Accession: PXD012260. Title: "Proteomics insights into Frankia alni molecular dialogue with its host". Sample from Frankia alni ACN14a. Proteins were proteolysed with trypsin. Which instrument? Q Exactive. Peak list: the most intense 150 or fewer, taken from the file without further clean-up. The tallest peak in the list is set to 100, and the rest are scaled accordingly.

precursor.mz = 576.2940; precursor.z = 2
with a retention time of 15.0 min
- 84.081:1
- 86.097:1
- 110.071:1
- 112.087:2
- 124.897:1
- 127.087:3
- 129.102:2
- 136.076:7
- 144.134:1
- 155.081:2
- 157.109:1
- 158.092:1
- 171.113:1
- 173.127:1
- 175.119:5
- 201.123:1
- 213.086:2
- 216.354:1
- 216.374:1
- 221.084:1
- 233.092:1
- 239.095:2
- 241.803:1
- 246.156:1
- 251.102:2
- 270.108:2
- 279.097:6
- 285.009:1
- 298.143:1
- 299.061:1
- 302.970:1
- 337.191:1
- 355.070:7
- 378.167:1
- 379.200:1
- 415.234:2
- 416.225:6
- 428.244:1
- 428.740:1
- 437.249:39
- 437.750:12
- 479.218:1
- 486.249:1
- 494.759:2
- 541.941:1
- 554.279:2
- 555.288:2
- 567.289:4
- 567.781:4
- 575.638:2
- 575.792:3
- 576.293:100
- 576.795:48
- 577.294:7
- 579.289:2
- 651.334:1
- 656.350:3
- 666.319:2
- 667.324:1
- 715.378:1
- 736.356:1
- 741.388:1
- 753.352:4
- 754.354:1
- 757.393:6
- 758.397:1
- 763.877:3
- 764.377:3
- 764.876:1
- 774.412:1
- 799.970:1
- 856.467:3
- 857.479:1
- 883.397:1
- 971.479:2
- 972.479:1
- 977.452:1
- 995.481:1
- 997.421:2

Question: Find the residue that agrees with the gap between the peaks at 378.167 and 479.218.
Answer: The peaks are 101.051 apart, matching threonine (T) with residue mass 101.048.

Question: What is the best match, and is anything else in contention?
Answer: YDVTTRPSGR [99%]

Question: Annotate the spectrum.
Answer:
* 175.119 = y1
* 416.225 = y4
* 337.191 = y6++
* 774.412 = y7
* 437.249 = y8++
* 494.759 = y9++
* 279.097 = b2
* 378.167 = b3
* 479.218 = b4
* 736.356 = b6
* 977.452 = b9
* 157.109 = y1-H2O
* 158.092 = y1-NH3
* 656.350 = y6-NH3
* 757.393 = y7-NH3
* 379.200 = y7-NH3++
* 856.467 = y8-NH3
* 428.244 = y8-H2O++
* 428.740 = y8-NH3++
* 971.479 = y9-NH3
* 486.249 = y9-NH3++
* 251.102 = a2
* 567.289 = precursor-H2O++
* 567.781 = precursor-NH3++
* 576.293 = precursor++
* 173.127 = VT-CO internal
* 201.123 = VT internal
* 112.087 = imm. R-NH3
* 136.076 = imm. Y
* 437.750 = y8++ isotope
* 576.795 = precursor++ isotope
* 577.294 = precursor++ 2nd isotope
* 758.397 = y7-NH3 isotope
* 857.479 = y8-NH3 isotope
* 972.479 = y9-NH3 isotope
Another precursor seems to contribute: GPDESSPYGSR, charge 2, m/z 576.25; its peaks: b2 155.081, b3 270.108, y5 579.289, y6 666.319, y7 753.352, y9 997.421